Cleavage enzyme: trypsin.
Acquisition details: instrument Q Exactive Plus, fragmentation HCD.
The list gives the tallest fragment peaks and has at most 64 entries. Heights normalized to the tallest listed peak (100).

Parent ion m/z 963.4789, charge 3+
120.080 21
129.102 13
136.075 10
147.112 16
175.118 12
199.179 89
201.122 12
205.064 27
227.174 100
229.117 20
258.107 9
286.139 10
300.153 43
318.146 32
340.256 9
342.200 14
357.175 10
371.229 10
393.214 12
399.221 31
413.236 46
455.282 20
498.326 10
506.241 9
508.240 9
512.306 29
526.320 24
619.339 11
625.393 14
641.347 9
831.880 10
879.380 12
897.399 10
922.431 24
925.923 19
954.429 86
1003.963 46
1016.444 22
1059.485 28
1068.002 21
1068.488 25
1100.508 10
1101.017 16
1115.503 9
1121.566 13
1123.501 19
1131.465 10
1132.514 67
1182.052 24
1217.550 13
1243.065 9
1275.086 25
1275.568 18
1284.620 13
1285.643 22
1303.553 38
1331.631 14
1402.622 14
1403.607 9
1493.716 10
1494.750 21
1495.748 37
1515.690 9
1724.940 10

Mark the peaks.
y1+ +K (147.112); y3+ +M(ox)V (393.214); y4+ +D (508.240); y8+ (879.380); y9+ +H (1016.444); y10+ +D (1131.465); y12+ +TA (1303.553); y13+ +V (1402.622); y14+ +L (1515.690); y15++ +F (831.880); y16++ +M (897.399); y17++ +G (925.923); y18++ +G (954.429); y19++ +V (1003.963); y20++ +Q (1068.002); y21++ +E (1132.514); y22++ +V (1182.052); y23++ +A (1217.550); y24++ +D (1275.086); y25++ +L (1331.631); b2+ +II (227.174); b3+ +L (340.256); b4+ +D (455.282); b5+ +A (526.320); b6+ +V (625.393); y1-H2O+ (129.102); y18-CH4SO++ (922.431); y20-NH3++ (1059.485); y21-CH4SO++ (1100.508); y21-H2O++ (1123.501); a2+ (199.179); a5+ (498.326); VT internal (201.122); LD internal (229.117); EQ internal (258.107); DAV internal (286.139); LDA internal (300.153); ILD internal (342.200); VEQ internal (357.175); LDAV internal (399.221); ILDA internal (413.236); immonium F (120.080); y21-CH4SO++ M+1 (1101.017)

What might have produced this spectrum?
- IILDAVEQVGGMFLVTADHGNAEDM(ox)VK [99%]

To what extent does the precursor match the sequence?
By calculation the m/z is 963.4771, which means an error of +1.8 ppm.

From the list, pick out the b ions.
b2, b3, b4, b5 and b6.

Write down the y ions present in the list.
y1, y3, y4, y8, y9, y10, y12, y13, y14, y15, y16, y17, y18, y19, y20, y21, y22, y23, y24 and y25.

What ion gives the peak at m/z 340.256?
Ion b3+ is the peak at m/z 340.256: the first 3 residues (IIL), charge 1+.